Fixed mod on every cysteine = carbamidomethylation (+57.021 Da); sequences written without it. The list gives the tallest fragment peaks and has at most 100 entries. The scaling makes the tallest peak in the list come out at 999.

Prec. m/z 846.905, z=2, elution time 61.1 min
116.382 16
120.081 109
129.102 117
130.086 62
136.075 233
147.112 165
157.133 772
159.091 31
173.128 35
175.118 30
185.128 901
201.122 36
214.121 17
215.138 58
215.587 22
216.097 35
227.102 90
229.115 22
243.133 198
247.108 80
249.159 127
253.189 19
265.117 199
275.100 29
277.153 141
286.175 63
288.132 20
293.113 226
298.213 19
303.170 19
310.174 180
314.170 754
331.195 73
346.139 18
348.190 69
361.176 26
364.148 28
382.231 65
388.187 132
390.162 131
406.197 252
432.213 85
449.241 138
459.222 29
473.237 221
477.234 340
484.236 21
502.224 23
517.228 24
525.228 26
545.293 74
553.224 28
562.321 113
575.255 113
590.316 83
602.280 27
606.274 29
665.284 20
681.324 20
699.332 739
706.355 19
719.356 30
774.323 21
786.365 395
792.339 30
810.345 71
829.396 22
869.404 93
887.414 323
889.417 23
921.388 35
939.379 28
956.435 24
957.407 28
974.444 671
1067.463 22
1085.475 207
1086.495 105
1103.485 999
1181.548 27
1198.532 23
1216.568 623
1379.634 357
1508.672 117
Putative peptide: ALEYLESTSPEYYK, 0.99
Modifications: none
Molecular formula: C78H113N15O27
Intensity explained: 86%
Matched peaks: 129.102 -> y1-H2O, 130.086 -> y1-NH3, 136.075 -> Imm-Y, 147.112 -> y1, 157.133 -> a2, 185.128 -> b2, 215.138 -> internal LE-CO, 227.102 -> internal PE, 243.133 -> internal LE, 249.159 -> internal YL-CO, 265.117 -> internal EY-CO, 275.100 -> internal EY-H2O, 277.153 -> internal YL, 286.175 -> a3, 293.113 -> internal EY, 310.174 -> y2, 314.170 -> b3, 388.187 -> internal LEY-H2O, 390.162 -> internal PEY, 406.197 -> internal LEY, 449.241 -> a4, 459.222 -> b4-H2O, 473.237 -> y3, 477.234 -> b4, 553.224 -> internal PEYY, 562.321 -> a5, 590.316 -> b5, 602.280 -> y4, 681.324 -> y5-H2O, 699.332 -> y5, 719.356 -> b6, 786.365 -> y6, 869.404 -> y7-H2O, 887.414 -> y7, 956.435 -> y8-H2O, 974.444 -> y8, 1085.475 -> y9-H2O, 1103.485 -> y9, 1216.568 -> y10, 1379.634 -> y11, 1508.672 -> y12

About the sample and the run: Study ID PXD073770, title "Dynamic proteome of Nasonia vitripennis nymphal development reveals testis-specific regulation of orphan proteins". The analysed material came from Nasonia vitripennis. The enzyme used for digestion was trypsin. What were the spectra measured on? Q Exactive HF.